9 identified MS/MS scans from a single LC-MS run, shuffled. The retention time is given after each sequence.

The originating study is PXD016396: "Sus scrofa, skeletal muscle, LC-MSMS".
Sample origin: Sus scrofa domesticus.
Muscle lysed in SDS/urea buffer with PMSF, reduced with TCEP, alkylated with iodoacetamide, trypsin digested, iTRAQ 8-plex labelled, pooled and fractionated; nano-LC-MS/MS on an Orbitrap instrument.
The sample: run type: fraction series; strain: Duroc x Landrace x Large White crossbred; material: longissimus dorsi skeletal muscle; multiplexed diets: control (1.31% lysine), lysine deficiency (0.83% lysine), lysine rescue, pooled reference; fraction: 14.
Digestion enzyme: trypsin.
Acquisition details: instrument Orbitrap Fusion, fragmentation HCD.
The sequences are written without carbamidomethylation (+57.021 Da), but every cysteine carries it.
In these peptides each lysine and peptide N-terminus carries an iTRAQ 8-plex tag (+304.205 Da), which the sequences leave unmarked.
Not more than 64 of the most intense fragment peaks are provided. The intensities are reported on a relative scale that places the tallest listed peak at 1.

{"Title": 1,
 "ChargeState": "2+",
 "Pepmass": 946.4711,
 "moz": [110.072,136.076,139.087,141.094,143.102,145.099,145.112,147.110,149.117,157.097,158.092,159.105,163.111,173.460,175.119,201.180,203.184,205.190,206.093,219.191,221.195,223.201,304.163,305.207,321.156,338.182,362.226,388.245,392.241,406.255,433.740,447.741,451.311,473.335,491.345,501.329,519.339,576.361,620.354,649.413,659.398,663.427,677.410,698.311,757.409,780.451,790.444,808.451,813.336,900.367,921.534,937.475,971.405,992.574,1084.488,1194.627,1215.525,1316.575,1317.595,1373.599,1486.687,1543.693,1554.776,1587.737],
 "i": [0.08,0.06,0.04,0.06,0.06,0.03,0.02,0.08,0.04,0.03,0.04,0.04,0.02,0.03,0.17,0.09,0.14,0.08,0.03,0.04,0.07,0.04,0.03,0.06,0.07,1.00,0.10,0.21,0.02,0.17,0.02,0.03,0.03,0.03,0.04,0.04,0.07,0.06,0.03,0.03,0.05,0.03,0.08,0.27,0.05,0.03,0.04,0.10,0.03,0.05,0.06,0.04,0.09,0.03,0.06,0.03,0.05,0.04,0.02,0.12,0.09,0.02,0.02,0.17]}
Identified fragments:
175.12  y(1) +R
338.18  y(2) +Y
698.31  y(6)
813.34  y(7) +D
900.37  y(8) +S
971.41  y(9) +A
1084.49  y(10) +I
1215.53  y(11) +M
1316.58  y(12) +T
1373.60  y(13) +G
1486.69  y(14) +L
406.26  b(1) +T
519.34  b(2) +L
576.36  b(3) +G
677.41  b(4) +T
808.45  b(5) +M
921.53  b(6) +I
992.57  b(7) +A
1194.63  b(9) +SD
1554.78  b(13)
158.09  y(1)-NH3
321.16  y(2)-NH3
501.33  b(2)-H2O
659.40  b(4)-H2O
790.44  b(5)-H2O
491.35  a(2)
649.41  a(4)
937.48  precursor-H2O 2+
136.08  imm Y
Sequence: TLGTMIASDTSGDYR (confidence 0.99)
tR = 53.6 min

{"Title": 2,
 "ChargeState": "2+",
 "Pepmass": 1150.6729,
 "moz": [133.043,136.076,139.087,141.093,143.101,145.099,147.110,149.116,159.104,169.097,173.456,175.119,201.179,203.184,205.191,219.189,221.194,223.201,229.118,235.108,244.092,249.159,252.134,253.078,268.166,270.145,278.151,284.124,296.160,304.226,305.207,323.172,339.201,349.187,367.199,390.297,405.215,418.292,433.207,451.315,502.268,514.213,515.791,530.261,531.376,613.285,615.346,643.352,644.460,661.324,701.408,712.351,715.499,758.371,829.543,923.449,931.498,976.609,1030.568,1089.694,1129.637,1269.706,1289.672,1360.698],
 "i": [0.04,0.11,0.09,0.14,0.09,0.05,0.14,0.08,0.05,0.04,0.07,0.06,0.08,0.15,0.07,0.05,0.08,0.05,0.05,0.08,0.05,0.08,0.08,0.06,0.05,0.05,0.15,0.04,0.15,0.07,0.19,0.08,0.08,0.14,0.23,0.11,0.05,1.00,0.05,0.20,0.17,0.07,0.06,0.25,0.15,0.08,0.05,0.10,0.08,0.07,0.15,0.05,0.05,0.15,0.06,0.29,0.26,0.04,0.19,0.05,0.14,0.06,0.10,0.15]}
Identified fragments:
451.32  y(1) +K
418.29  b(1) +I
531.38  b(2) +L
644.46  b(3) +L
715.50  b(4) +A
829.54  b(5) +N
976.61  b(6) +F
1089.69  b(7) +L
390.30  a(1)
Sequence: ILLANFLAQTEALM(ox)K (confidence 0.99)
tR = 67.5 min

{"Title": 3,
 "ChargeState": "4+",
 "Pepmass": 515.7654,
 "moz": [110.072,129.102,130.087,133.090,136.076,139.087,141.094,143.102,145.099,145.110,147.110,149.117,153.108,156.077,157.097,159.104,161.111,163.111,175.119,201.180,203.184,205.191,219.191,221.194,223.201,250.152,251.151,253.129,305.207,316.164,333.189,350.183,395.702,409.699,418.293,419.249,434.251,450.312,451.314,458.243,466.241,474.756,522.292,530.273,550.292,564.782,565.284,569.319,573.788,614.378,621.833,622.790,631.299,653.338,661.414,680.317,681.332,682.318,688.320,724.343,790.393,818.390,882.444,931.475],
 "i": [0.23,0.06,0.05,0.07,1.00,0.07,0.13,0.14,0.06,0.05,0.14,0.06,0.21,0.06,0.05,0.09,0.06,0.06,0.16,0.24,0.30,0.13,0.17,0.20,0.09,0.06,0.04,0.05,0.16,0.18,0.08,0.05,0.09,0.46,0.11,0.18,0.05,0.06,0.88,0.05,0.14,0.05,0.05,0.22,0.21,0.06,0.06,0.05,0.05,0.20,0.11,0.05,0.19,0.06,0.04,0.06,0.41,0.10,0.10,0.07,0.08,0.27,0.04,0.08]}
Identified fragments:
451.31  y(1) +K
614.38  y(2) +Y
565.28  y(7) 2+
621.83  y(8) 2+ +I
419.25  b(1) +N
550.29  b(2) +M
681.33  b(3) +M
818.39  b(4) +H
409.70  b(4) 2+
931.48  b(5) +I
466.24  b(5) 2+
530.27  b(6) 2+ +Q
573.79  b(7) 2+ +S
631.30  b(8) 2+ +D
688.32  b(9) 2+ +N
564.78  b(7)-H2O 2+
622.79  b(8)-NH3 2+
522.29  a(2)
653.34  a(3)
790.39  a(4)
251.15  int. HI
110.07  imm H
136.08  imm Y
Sequence: NMMHIQSDNAYK (confidence 0.99)
tR = 34.8 min

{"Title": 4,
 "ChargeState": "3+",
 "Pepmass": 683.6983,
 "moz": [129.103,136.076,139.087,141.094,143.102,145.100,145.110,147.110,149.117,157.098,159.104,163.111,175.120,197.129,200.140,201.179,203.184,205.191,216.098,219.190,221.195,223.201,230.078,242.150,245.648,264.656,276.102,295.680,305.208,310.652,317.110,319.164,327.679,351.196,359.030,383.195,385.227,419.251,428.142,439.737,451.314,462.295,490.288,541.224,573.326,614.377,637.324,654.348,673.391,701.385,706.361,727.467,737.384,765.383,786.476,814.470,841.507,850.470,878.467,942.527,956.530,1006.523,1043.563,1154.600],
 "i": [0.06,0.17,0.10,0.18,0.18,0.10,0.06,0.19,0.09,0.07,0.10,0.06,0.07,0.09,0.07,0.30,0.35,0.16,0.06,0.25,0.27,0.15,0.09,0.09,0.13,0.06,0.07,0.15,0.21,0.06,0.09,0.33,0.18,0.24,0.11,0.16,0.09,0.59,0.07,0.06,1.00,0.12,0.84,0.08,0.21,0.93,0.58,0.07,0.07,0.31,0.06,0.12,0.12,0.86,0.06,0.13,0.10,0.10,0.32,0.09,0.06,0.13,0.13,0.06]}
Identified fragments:
451.31  y(1) +K
614.38  y(2) +Y
727.47  y(3) +L
841.51  y(4) +N
956.53  y(5) +D
1043.56  y(6) +S
419.25  b(1) +N
490.29  b(2) +A
637.32  b(3) +M(ox)
765.38  b(4) +Q
878.47  b(5) +I
1006.52  b(6) +Q
1154.60  y(7)-NH3
573.33  b(3)-CH4SO
701.39  b(4)-CH4SO
814.47  b(5)-CH4SO
942.53  b(6)-CH4SO
462.30  a(2)
737.38  a(4)
850.47  a(5)
216.10  int. QS
230.08  int. DN
242.15  int. QI
276.10  int. M(ox)Q
317.11  int. SDN
136.08  imm Y
Sequence: NAM(ox)QIQSDNLYK (confidence 0.99)
tR = 36.4 min

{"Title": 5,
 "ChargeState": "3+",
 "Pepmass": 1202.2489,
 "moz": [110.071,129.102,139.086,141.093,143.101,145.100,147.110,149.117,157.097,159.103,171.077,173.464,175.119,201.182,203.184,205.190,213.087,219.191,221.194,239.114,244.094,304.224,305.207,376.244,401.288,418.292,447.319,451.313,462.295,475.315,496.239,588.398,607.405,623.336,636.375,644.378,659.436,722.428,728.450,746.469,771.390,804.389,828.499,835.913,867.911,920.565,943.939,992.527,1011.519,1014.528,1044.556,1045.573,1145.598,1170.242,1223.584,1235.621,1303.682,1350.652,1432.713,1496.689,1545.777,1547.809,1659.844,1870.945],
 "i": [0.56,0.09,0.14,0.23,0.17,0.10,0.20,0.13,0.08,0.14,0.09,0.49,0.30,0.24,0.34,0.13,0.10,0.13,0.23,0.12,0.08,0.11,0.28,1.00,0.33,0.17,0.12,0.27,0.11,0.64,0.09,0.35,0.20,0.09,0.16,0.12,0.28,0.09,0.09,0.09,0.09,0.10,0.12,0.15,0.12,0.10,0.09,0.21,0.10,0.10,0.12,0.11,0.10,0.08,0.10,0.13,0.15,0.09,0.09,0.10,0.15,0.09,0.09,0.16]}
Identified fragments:
175.12  y(1) +R
401.29  y(3) +II
644.38  y(5) +QD
828.50  y(7) +AI
1044.56  y(9) +SE
1145.60  y(10) +T
1303.68  y(12) +GT
1545.78  y(15) +GGQ
1870.95  y(18) +PDI
376.24  b(1) +A
475.32  b(2) +V
588.40  b(3) +L
659.44  b(4) +A
746.47  b(5) +S
992.53  b(7) +MD
1235.62  b(9) +NE
1496.69  b(11) +NM(ox)
867.91  b(13) 2+ +HT
728.45  b(5)-H2O
447.32  a(2)
213.09  int. PD
239.11  int. HT
244.09  int. NE
110.07  imm H
Sequence: AVLASMDNENM(ox)HTPDIGGQGTTSEAIQDIIR (confidence 0.99)
tR = 61.7 min

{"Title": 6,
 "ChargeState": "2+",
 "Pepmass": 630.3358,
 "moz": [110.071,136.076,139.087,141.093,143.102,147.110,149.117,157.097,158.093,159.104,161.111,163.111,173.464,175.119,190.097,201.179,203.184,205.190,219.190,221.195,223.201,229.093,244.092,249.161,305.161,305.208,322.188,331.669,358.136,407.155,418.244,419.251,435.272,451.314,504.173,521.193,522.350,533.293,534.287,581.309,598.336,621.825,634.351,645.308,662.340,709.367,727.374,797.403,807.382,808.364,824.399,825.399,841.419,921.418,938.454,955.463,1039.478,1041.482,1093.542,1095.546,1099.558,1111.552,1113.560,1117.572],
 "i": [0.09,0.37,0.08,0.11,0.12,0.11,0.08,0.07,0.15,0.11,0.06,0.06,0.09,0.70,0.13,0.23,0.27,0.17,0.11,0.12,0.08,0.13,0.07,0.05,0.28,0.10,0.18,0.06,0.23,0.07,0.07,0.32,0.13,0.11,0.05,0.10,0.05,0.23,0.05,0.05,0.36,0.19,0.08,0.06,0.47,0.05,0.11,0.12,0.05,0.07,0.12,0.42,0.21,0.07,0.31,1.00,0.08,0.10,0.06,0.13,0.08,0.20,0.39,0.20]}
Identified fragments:
175.12  y(1) +R
322.19  y(2) +F
435.27  y(3) +I
598.34  y(4) +Y
727.37  y(5) +E
841.42  y(6) +N
419.25  b(1) +N
533.29  b(2) +N
662.34  b(3) +E
825.40  b(4) +Y
158.09  y(1)-NH3
305.16  y(2)-NH3
418.24  y(3)-NH3
581.31  y(4)-NH3
709.37  y(5)-H2O
824.40  y(6)-NH3
645.31  b(3)-NH3
807.38  b(4)-H2O
808.36  b(4)-NH3
634.35  a(3)
797.40  a(4)
621.83  precursor-NH3 2+
244.09  int. NE
407.16  int. NEY
136.08  imm Y
Sequence: NNEYIFR (confidence 0.99)
tR = 38.3 min

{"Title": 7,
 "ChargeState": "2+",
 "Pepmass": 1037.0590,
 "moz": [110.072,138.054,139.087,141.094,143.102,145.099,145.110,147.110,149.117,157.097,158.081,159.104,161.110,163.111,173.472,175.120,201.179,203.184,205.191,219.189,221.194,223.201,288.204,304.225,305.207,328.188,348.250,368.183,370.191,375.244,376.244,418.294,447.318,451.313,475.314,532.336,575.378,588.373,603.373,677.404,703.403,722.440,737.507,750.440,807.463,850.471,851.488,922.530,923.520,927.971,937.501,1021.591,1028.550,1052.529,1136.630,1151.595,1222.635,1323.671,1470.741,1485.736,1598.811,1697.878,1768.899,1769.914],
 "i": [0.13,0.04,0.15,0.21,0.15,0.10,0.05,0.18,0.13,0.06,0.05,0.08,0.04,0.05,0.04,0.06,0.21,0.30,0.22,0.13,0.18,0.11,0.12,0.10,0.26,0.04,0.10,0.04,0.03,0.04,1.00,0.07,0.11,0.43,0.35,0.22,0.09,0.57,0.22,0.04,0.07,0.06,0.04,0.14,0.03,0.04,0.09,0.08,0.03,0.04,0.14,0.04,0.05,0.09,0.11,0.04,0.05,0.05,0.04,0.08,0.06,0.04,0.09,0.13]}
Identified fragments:
451.31  y(1) +K
588.37  y(2) +H
703.40  y(3) +D
850.47  y(4) +F
937.50  y(5) +S
1052.53  y(6) +D
1151.60  y(7) +V
1222.64  y(8) +A
1323.67  y(9) +T
1470.74  y(10) +F
1598.81  y(12) +GA
1697.88  y(13) +V
376.24  b(1) +A
475.31  b(2) +V
532.34  b(3) +G
603.37  b(4) +A
750.44  b(5) +F
851.49  b(6) +T
922.53  b(7) +A
1021.59  b(8) +V
1136.63  b(9) +D
1485.74  b(12) +SFD
348.25  a(1)
447.32  a(2)
575.38  a(4)
1028.55  precursor-NH3 2+
157.10  int. VG
110.07  imm H
Sequence: AVGAFTAVDSFDHK (confidence 0.99)
tR = 53.3 min

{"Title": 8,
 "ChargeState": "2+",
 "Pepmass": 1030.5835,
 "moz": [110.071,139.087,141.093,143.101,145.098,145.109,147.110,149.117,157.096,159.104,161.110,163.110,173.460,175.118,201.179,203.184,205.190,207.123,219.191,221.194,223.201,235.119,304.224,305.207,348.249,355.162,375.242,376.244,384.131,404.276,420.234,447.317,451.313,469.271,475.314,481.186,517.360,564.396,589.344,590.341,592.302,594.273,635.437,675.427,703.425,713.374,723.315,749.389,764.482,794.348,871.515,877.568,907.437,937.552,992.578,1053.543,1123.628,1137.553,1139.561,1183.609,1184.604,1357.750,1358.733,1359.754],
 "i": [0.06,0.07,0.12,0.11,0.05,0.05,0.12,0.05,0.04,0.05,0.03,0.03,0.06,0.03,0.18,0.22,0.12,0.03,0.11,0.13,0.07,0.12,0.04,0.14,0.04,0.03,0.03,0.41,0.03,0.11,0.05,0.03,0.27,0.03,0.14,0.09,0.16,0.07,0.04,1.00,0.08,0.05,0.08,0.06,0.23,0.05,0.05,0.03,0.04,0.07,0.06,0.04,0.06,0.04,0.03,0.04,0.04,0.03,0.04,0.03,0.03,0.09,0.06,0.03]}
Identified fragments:
451.31  y(1) +K
564.40  y(2) +L
635.44  y(3) +A
764.48  y(4) +E
877.57  y(5) +I
992.58  y(6) +D
1123.63  y(7) +M
1357.75  y(9) +PH
376.24  b(1) +A
475.31  b(2) +V
590.34  b(3) +D
703.43  b(4) +I
937.55  b(6) +PH
469.27  b(6) 2+
1183.61  b(8) +MD
592.30  b(8) 2+
713.37  b(10) 2+ +IE
348.25  a(1)
447.32  a(2)
675.43  a(4)
207.12  int. PH-CO
235.12  int. PH
384.13  int. HMD
481.19  int. PHMD
110.07  imm H
1184.60  b(8) isotope
Sequence: AVDIPHMDIEALK (confidence 0.99)
tR = 57.4 min

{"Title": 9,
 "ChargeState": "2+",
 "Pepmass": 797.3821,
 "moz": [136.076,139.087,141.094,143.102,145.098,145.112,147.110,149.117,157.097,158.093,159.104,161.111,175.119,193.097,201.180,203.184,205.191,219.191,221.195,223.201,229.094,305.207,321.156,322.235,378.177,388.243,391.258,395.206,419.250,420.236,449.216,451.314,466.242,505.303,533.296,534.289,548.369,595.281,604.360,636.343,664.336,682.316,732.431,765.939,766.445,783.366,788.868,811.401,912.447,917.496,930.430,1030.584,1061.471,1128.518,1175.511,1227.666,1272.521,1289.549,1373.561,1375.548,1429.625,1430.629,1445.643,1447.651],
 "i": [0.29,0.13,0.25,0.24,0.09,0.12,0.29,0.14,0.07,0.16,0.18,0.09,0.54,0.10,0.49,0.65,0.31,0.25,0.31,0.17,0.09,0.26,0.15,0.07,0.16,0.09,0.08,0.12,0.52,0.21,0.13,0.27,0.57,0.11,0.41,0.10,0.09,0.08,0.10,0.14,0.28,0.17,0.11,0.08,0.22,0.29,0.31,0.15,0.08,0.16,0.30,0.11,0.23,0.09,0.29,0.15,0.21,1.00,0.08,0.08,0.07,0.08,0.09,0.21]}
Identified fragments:
175.12  y(1) +R
395.21  y(3) +GY
466.24  y(4) +A
595.28  y(5) +E
682.32  y(6) +S
783.37  y(7) +T
930.43  y(8) +F
1061.47  y(9) +M
1175.51  y(10) +N
419.25  b(1) +N
533.30  b(2) +N
664.34  b(3) +M
811.40  b(4) +F
912.45  b(5) +T
1128.52  b(7) +SE
158.09  y(1)-NH3
321.16  y(2)-NH3
378.18  y(3)-NH3
449.22  y(4)-NH3
391.26  a(1)
505.30  a(2)
636.34  a(3)
788.87  precursor-NH3 2+
136.08  imm Y
Sequence: NNMFTSEAGYR (confidence 0.99)
tR = 40.3 min